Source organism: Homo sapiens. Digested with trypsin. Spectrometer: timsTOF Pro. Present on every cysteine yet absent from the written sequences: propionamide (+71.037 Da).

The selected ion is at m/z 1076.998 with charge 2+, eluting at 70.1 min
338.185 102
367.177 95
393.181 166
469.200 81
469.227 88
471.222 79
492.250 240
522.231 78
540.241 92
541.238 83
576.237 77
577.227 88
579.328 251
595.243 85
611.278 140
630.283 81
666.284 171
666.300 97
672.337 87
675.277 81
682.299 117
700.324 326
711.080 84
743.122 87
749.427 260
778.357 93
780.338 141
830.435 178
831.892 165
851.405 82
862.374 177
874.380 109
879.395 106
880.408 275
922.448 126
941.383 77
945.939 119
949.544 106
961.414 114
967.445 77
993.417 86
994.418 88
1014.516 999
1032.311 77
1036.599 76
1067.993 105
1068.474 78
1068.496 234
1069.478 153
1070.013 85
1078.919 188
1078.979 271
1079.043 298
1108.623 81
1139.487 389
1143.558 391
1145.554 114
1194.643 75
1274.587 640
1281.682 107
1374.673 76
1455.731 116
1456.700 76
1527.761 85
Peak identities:
ion	m/z
y6+	830.435
y8+	1014.516
y9+	1143.558
y10+	1274.587
b3+	393.181
b4+	492.250
b5+	666.284
b6+	780.338
b7+	879.395
b9+	1139.487
b7-NH3+	862.374
b8-NH3+	993.417
prec-H2O++	1067.993
prec-NH3++	1068.496
internal PSQNN	541.238
b8-NH3+ 13C	994.418
Peptide: TYQVCNVMEPSQNNWLR (99%)
Elemental formula: C92H141N27O29S2
Monoisotopic mass: 2151.9830 Da
Cleavages seen: 8 of 16
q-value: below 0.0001
Protein: Ephrin type-A receptor 4 (EPHA4, P54764)
Taxon: Homo sapiens
Precursor neutral mass: 2151.981 Da
Residues the ladder does not order: T1-Q3, P10-S11, Q12-R17